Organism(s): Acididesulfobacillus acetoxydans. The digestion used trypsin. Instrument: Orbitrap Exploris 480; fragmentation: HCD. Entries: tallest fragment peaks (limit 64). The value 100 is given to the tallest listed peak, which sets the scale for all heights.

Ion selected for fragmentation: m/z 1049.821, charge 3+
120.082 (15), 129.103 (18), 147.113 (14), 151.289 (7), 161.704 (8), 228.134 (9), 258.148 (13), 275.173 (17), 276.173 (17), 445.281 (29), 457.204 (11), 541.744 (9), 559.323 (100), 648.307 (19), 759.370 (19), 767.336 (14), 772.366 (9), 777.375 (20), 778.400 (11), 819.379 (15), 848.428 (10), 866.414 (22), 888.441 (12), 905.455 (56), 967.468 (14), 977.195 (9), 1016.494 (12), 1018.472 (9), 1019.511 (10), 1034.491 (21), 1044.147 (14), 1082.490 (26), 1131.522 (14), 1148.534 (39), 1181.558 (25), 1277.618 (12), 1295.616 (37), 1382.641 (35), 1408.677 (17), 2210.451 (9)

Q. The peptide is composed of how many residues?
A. 29 amino acid residues.

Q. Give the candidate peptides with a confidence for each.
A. ATFKDGM(ox)VTDVGGINDQSFNEGAW(diox)NGLQK, probability 90%

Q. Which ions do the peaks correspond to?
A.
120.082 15 immonium F
129.103 18 y1-H2O+
147.113 14 y1+
151.289 7 none
161.704 8 none
228.134 9 int(IN)
258.148 13 y2-NH3+
275.173 17 y2+
276.173 17 int(FK)
445.281 29 y4+
457.204 11 none
541.744 9 b10++
559.323 100 y5+
648.307 19 b13++
759.370 19 none
767.336 14 b7+
772.366 9 none
777.375 20 y6+
778.400 11 none
819.379 15 b16++
848.428 10 y7+
866.414 22 b8+
888.441 12 y8-NH3+
905.455 56 y8+
967.468 14 b9+
977.195 9 none
1016.494 12 y9-H2O+
1018.472 9 none
1019.511 10 none
1034.491 21 y9+
1044.147 14 precursor-NH3+++
1082.490 26 b10+
1131.522 14 y10-NH3+
1148.534 39 y10+
1181.558 25 b11+
1277.618 12 y11-H2O+
1295.616 37 b13+
1382.641 35 y12+
1408.677 17 b14+
2210.451 9 none

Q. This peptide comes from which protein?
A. Basic membrane protein (DEACI_0588, A0A8S0XX55), residues 38 to 66.

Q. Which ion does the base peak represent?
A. m/z 559.323 represents y5+, namely the last 5 residues (NGLQK), charge 1+.

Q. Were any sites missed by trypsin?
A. After K4; 1 in total.

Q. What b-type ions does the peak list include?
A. b7, b8, b9, b10, b11, b13, b14 and b16.